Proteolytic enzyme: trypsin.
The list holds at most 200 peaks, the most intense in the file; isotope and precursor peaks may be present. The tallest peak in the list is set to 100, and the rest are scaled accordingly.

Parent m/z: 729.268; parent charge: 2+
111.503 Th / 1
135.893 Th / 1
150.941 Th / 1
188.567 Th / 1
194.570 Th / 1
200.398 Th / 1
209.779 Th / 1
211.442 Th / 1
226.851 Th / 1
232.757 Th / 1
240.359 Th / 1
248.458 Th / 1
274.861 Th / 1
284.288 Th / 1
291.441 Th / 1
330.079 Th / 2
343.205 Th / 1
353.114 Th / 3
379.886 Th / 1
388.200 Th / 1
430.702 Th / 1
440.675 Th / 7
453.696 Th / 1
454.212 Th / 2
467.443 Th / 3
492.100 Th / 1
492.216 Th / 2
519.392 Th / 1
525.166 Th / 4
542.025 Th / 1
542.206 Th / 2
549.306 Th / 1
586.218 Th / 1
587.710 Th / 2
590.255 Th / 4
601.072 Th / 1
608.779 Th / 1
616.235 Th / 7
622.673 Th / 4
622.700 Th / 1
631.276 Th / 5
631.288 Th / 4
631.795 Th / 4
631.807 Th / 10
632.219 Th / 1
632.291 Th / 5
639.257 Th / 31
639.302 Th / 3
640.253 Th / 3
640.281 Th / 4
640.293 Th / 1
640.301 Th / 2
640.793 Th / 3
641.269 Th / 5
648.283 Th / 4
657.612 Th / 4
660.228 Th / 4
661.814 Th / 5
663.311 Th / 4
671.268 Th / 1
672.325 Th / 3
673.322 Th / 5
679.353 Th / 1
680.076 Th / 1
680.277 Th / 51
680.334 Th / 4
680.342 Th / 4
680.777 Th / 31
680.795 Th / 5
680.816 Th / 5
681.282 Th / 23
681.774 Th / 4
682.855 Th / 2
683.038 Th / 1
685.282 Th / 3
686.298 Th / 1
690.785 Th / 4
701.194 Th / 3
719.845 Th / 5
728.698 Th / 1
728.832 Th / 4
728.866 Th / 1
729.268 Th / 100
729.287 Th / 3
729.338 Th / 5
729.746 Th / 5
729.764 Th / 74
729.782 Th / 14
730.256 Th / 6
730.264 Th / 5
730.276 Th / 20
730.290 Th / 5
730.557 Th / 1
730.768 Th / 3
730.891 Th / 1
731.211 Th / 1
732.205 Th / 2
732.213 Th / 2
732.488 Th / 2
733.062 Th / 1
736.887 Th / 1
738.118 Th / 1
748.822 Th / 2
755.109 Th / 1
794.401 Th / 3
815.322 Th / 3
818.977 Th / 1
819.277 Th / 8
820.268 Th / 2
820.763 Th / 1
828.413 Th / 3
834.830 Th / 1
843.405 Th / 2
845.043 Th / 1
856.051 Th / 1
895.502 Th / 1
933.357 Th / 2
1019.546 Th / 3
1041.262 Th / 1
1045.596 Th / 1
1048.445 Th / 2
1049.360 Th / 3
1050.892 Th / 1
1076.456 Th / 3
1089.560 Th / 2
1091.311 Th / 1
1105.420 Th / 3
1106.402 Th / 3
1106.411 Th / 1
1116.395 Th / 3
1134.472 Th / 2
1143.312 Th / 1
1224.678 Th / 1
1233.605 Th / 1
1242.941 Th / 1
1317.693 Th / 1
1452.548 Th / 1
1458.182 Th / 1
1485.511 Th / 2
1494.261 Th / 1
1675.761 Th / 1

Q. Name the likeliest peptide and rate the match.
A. KGS[Phospho]GDYMPMS[Phospho]PK
Assignment confidence: 0.98

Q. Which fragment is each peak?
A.
- 525.166: b(5)
- 542.206: y(4)
- 587.710: y(10)-98^2
- 590.255: b(6)-98
- 616.235: y(11)-98^2
- 639.257: y(5)
- 672.325: y(6)-98
- 680.277: precursor-98^2
- 680.777: precursor-98^2 M+1
- 681.282: precursor-98^2 M+2
- 729.268: precursor^2
- 819.277: b(7)
- 933.357: y(7)
- 1105.420: y(9)
- 1116.395: b(10)-98

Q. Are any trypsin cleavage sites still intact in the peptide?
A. Count: 1. Location: after K1.

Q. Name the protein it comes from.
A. Insulin receptor substrate 1 (IRS1, P35568), residues 627 to 638.